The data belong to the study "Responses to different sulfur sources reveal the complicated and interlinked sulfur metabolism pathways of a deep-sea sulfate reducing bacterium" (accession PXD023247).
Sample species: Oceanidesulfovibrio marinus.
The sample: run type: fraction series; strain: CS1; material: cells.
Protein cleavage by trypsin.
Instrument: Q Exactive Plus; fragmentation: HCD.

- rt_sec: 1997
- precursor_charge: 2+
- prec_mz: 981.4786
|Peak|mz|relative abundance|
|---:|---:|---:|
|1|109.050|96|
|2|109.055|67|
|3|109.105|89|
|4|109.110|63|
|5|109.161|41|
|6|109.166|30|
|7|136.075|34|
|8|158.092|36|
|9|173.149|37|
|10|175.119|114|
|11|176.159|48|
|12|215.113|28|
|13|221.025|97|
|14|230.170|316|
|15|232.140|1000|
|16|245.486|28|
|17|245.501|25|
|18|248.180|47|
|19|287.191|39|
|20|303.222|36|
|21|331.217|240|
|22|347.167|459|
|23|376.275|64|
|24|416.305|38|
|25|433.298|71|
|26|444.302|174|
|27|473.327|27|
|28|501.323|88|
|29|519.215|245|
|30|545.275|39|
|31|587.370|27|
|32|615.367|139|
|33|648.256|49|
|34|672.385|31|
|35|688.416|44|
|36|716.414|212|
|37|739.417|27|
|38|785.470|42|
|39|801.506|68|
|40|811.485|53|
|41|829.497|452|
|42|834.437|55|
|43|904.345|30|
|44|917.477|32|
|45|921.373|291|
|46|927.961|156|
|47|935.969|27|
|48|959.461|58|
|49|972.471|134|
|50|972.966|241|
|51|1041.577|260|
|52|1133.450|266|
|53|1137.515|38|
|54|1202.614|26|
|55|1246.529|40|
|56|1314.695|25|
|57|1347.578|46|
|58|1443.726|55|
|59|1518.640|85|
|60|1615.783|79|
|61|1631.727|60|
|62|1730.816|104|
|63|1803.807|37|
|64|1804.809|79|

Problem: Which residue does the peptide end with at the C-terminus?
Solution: Arginine, i.e. R.

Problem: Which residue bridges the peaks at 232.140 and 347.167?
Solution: Subtraction gives 115.027, which matches the residue mass of aspartate (D) (115.027).

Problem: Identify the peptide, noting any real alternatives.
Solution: (tmt)-TLGNTLPDC(cam)IEGDDGR [0.99]

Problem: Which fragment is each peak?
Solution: 158.092 y1-NH3; 175.119 y1; 215.113 y2-NH3; 230.170 intact tag; 232.140 y2; 303.222 a1; 331.217 b1; 347.167 y3; 416.305 a2; 444.302 b2; 473.327 a3; 501.323 b3; 519.215 y5; 587.370 a4; 615.367 b4; 648.256 y6; 688.416 a5; 716.414 b5; 801.506 a6; 811.485 b6-H2O; 829.497 b6; 904.345 y8-NH3; 921.373 y8; 972.471 parent-H2O 2+; 972.966 parent-NH3 2+; 1041.577 b8; 1133.450 y10; 1246.529 y11; 1314.695 b10; 1347.578 y12; 1443.726 b11; 1518.640 y14; 1615.783 b13; 1631.727 y15; 1730.816 b14

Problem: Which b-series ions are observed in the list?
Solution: b1, b2, b3, b4, b5, b6, b8, b10, b11, b13 and b14.

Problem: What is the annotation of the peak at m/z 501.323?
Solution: For m/z 501.323, the assignment is b3: the first 3 residues (TLG), charge 1+.